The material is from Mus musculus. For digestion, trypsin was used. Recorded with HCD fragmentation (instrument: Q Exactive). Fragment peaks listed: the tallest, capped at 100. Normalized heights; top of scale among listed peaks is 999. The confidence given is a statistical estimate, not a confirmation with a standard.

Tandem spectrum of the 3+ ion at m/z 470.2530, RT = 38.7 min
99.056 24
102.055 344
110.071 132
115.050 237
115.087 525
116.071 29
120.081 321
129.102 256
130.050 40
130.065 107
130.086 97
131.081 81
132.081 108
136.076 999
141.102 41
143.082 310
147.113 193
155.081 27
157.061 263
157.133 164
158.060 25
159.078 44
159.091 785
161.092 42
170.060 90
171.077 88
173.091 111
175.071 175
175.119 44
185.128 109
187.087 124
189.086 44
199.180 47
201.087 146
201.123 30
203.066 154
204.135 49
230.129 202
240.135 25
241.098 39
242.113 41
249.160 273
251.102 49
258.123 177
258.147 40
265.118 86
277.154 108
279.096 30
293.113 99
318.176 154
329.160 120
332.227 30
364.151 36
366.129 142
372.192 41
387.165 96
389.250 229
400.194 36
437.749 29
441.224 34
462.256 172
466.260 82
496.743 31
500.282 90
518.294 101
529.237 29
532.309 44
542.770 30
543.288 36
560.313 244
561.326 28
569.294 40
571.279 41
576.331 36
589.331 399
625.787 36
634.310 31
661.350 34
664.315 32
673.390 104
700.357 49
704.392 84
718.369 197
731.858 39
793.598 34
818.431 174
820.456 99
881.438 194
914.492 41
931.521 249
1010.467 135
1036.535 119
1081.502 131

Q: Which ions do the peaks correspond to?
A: 147.11 [y1], 204.14 [y2], 318.18 [y3], 560.31 [y4], 673.39 [y5], 820.46 [y6], 1036.54 [y8], 569.29 [y9^2], 185.13 [b2], 129.10 [y1-H2O], 130.09 [y1-NH3], 543.29 [y4-NH3], 466.26 [y7-H2O^2], 571.28 [b6-H2O], 157.13 [a2], 102.06 [imm(E)], 120.08 [imm(F)]

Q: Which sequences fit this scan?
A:
- IASTSEFLK[GG]NGK	very high

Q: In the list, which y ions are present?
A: y1, y2, y3, y4, y5, y6, y8 and y9.

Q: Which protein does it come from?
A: Phosphatidylinositol 4-phosphate 3-kinase C2 domain-containing subunit alpha (Pik3c2a, Q61194), residues 230 to 241.

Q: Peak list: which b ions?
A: b2.

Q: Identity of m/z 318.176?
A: The ion y3 accounts for m/z 318.176: the last 3 residues (NGK), charge 1+.